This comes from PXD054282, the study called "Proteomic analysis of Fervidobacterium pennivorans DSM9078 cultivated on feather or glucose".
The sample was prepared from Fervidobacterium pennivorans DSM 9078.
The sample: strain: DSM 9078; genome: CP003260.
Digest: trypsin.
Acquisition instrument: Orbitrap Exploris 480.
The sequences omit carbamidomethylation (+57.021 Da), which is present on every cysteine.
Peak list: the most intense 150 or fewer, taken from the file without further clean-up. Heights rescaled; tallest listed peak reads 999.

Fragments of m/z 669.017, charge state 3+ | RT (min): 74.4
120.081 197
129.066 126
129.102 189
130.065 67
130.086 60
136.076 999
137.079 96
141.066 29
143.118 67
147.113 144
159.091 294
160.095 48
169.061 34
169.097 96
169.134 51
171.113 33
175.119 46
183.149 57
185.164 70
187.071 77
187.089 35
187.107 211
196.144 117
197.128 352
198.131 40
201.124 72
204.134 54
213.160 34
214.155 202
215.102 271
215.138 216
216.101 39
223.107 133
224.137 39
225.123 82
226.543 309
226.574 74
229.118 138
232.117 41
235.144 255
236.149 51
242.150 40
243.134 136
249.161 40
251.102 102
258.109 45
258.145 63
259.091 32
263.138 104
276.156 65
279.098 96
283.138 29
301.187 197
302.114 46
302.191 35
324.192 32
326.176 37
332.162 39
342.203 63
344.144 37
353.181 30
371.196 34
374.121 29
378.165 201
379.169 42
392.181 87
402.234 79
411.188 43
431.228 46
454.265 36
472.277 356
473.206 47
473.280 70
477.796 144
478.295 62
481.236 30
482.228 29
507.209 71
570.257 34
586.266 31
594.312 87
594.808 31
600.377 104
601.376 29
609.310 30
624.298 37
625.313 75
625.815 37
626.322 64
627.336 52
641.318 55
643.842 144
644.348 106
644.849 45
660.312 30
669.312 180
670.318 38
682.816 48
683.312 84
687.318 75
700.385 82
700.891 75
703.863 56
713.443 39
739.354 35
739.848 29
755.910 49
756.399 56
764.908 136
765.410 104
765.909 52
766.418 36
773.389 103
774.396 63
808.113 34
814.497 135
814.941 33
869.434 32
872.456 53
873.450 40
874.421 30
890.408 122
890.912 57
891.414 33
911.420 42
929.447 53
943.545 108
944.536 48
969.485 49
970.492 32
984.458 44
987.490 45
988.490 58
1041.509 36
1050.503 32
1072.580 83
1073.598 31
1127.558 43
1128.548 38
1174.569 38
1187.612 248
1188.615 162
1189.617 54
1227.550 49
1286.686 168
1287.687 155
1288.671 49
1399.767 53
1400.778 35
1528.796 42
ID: VDYVEIVDEETLKPVEK
Conf.: 99%
Intensity explained: 43% | Cleavages seen: 14 of 16 | From protein: Pantothenate synthetase (panC, H9UED8) | Organism: Fervidobacterium pennivorans | Neutral mass: 2004.029 Da
Identified fragments: 129.102 -> y1-H2O+; 130.065 -> y2-NH3++; 130.086 -> y1-NH3+; 136.076 -> imm. Y; 137.079 -> imm. Y isotope; 147.113 -> y1+; 187.107 -> a2+; 215.102 -> b2+; 258.145 -> y2-H2O+; 276.156 -> y2+; 324.192 -> internal-VEI-H2O; 342.203 -> internal-VEI; 344.144 -> internal-VDE; 374.121 -> internal-DEE; 378.165 -> b3+; 379.169 -> b3+ isotope; 392.181 -> internal-YVE; 454.265 -> y4-H2O+; 472.277 -> y4+; 473.280 -> y4+ isotope; 507.209 -> internal-DYVE; 594.312 -> y10++; 594.808 -> y10++ isotope; 600.377 -> y5+; 601.376 -> y5+ isotope; 643.842 -> y11++; 644.348 -> y11++ isotope; 644.849 -> y11++ 2nd isotope; 700.385 -> y12++; 700.891 -> y12++ isotope; 713.443 -> y6+; 755.910 -> y13-H2O++; 756.399 -> y13-NH3++; 764.908 -> y13++; 765.410 -> y13++ isotope; 765.909 -> y13++ 2nd isotope; 814.497 -> y7+; 943.545 -> y8+; 1072.580 -> y9+; 1187.612 -> y10+; 1188.615 -> y10+ isotope; 1189.617 -> y10+ 2nd isotope; 1286.686 -> y11+; 1287.687 -> y11+ isotope; 1399.767 -> y12+; 1400.778 -> y12+ isotope; 1528.796 -> y13+